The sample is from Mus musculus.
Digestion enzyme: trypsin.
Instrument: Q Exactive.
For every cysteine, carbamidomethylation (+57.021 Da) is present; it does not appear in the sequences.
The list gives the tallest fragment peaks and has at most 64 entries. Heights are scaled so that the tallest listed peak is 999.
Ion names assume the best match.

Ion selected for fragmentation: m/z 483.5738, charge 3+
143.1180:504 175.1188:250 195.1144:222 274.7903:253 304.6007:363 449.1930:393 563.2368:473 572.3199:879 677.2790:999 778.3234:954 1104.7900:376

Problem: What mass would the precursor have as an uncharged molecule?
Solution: 1447.700 Da [(m/z − 1.00728) × 3].

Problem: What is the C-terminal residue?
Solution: R = arginine.

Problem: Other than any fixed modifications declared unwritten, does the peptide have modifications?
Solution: No, nothing to report.

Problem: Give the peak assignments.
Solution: {"175.1188": "y1", "449.1930": "y3", "563.2368": "y4", "677.2790": "y5", "778.3234": "y6", "572.3199": "b5"}

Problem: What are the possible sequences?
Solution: KAWVSVTNNCNR
Match confidence: very strong, 99%

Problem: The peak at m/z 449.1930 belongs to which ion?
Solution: The peak at m/z 449.1930 comes from y3, that is, the last 3 residues (CNR), charge 1+.

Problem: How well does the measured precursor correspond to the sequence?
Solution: Theory gives m/z 483.5736; the error is then +0.4 ppm.

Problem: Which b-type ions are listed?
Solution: b5.

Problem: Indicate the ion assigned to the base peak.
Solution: At m/z 677.2790 the ion is y5, which denotes the last 5 residues (NNCNR), charge 1+.